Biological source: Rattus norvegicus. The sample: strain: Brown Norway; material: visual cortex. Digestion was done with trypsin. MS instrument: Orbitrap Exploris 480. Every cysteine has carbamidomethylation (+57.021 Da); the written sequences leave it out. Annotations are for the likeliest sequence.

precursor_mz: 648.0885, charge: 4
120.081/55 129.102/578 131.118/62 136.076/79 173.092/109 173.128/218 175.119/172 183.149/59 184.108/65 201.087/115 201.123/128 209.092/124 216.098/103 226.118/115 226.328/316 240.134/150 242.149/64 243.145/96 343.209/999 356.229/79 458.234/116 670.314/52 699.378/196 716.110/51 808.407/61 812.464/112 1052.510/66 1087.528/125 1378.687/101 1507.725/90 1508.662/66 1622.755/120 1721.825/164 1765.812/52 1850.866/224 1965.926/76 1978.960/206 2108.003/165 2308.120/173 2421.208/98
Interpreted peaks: 201.087 b2, 129.102 y1-H2O, 356.229 y3-H2O, 173.092 a2
Best hit: AEVSELKSSDLEEELKNVTNNLK, 0.60
Neutral mass: 2588.325 Da